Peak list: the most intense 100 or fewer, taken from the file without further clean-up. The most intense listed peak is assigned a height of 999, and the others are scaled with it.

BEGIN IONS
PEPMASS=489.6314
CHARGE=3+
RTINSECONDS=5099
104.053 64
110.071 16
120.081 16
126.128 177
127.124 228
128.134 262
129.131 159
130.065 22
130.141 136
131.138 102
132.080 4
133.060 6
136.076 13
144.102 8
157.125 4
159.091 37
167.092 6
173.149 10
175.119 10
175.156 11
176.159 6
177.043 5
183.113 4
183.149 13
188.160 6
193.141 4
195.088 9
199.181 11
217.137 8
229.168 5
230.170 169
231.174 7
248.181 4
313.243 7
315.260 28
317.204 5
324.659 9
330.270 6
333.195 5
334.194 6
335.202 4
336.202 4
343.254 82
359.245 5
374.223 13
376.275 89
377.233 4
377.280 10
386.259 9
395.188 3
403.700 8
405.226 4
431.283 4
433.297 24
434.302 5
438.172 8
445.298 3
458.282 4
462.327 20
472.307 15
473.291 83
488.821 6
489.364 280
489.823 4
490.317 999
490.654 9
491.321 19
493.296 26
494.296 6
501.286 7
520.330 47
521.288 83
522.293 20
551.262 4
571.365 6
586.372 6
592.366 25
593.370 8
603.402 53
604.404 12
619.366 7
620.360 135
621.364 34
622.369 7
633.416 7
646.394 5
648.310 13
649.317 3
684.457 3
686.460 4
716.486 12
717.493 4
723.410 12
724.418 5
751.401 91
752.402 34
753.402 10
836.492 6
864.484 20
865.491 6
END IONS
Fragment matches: y1 = 376.275; y3 = 603.402; y4 = 716.486; b1 = 317.204; b2 = 374.223; b3 = 521.288; b4 = 620.360; b5 = 751.401; b6 = 864.484; y1-NH3 = 359.245; y2-H2O = 472.307; y2-NH3 = 473.291; y3-NH3 = 586.372; a3 = 493.296; a4 = 592.366; a5 = 723.410; a6 = 836.492; imm(M) = 104.053; imm(F) = 120.081; tag ion = 230.170; tag reporter = 126.128; tag reporter = 127.124; tag reporter = 128.134; tag reporter = 129.131; tag reporter = 130.141; tag reporter = 131.138; tag ion isotope = 231.174; y1 isotope = 377.280; a3 isotope = 494.296; b3 isotope = 522.293; a4 isotope = 593.370; y3 isotope = 604.404; b4 isotope = 621.364; b4 2nd isotope = 622.369; y4 isotope = 717.493; a5 isotope = 724.418; b5 isotope = 752.402; b5 2nd isotope = 753.402; b6 isotope = 865.491
Candidate sequences:
* (+229.16)-SGFVMLLNK(+229.16) (0.99)
Theoretical neutral mass: 1465.8733 Da; Precursor mass error: -0.6 ppm; Neutral mass: 1465.872 Da

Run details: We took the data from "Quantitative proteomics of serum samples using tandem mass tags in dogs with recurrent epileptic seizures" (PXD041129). Origin (species): Canis lupus. Sample conditions: material: serum. Cleaved with trypsin. Instrument = Q Exactive.